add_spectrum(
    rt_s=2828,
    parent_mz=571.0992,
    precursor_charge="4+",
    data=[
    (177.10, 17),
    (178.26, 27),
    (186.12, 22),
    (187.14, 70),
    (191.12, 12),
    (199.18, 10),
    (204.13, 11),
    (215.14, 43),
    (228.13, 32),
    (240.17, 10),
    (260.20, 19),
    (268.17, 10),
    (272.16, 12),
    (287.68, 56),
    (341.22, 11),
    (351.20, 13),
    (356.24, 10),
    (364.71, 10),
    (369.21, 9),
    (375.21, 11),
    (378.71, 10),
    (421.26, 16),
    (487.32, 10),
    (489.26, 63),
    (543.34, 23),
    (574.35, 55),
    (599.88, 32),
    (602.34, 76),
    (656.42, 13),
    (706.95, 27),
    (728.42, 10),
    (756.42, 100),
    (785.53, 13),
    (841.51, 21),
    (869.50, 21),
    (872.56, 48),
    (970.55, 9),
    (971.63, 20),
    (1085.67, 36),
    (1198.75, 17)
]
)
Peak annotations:
y2	260.20
y3^2	187.14
y4	487.32
y6	785.53
y7	872.56
y8	971.63
y9	1085.67
y9^2	543.34
y10	1198.75
y10^2	599.88
y11^2	656.42
y12^2	706.95
b3	375.21
b4	489.26
b5	602.34
b7	756.42
b7^2	378.71
b8	869.50
b9	970.55
a2	191.12
a5	574.35
a7	728.42
a8	841.51
int(IT)	215.14
int(NI)	228.13
int(IPG)	268.17
int(GIT)	272.16
int(LLN)	341.22
int(PGIT)	369.21
Likeliest peptide: AFRNIPGITLLNVSK(+57.02)LNILK [70%]
Neutral mass: 2280.368 Da

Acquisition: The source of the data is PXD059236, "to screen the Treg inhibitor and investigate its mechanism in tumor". Organism of origin: Homo sapiens. Sample details: strain: HEK293T expressing RUNX1-Clu-Myc; genotype: overexpression of RUNX1-Clu-Myc; treatment: MG132 then Lanatoside C; dose: MG132 5 µM; time: MG132 1 h, then Lanatoside C 6 h. The protein sample was treated with trypsin for digestion. The instrument in this experiment was Orbitrap Fusion Lumos; ions were fragmented by HCD.